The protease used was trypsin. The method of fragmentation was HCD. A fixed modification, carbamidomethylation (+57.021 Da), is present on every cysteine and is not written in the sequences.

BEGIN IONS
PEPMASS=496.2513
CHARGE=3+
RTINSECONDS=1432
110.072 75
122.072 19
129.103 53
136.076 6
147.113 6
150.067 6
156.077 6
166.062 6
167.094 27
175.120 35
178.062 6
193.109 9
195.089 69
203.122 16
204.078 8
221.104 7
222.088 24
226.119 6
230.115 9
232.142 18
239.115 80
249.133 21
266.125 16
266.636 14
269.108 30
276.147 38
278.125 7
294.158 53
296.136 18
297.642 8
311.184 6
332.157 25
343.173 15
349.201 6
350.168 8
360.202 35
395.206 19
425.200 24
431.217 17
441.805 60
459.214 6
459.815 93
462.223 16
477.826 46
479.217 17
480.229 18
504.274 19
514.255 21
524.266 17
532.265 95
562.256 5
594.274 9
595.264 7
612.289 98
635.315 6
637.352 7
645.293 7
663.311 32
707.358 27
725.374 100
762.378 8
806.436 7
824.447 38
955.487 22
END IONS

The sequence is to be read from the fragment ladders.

Neutral precursor mass: 1485.732 Da, from m/z 496.2513 at charge 3+.

y ions read from the C-terminal end; the starting point is water plus a proton (19.018):
y1 175.120: +156.102 = R
y2 232.142: +57.022 = G
y3 360.202: +128.060 = Q
y5 612.289: +252.087 = possibly D + H (order not shown)
y6 725.374: +113.085 = L/I
y7 824.447: +99.073 = V
y8 955.487: +131.040 = M
Mass difference, last y ion to MH+: 531.25 = a gap (residues unknown)

From a start of one proton (1.007), the b ions read from the N-terminal end:
b2 239.115: +238.108 = possibly H + T (order not shown)
b3 296.136: +57.021 = G
b4 395.206: +99.070 = V
b5 532.265: +137.059 = H
b6 663.311: +131.046 = M
b7 762.378: +99.067 = V

These steps get as far as {238.108}GVHMVL{252.087}QGR, leaving the gaps open. L = Leu or Ile.

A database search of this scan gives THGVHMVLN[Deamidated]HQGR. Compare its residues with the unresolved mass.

The gap of 238.108 is TH, calculated 238.107.
The gap of 252.087 is N[Deamidated]H, calculated 252.086.
Whole peptide: calculated 1485.726 Da, measured 1485.732.

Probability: 99%
Ion assignments: 725.37 y6 | 612.29 y5 | 532.27 b5 | 239.12 b2 | 110.07 imm. H | 195.09 HG internal | 294.16 HGV internal | 824.45 y7 | 360.20 y3 | 175.12 y1 | 663.31 b6 | 269.11 HM internal | 167.09 HG-CO internal | 332.16 b6 2+ | 425.20 GVHM internal | 955.49 y8 | 514.26 b5-H2O | 249.13 y4 2+ | 395.21 b4 | 504.27 a5 | 480.23 y4-NH3 | 296.14 b3 | 232.14 y2 | 431.22 HGVH internal | 266.13 HQ internal | 343.17 y3-NH3 | 266.64 b5 2+ | 762.38 b7 | 221.10 b2-H2O | 595.26 y5-NH3 | 278.13 b3-H2O | 645.29 b6-H2O | 635.32 a6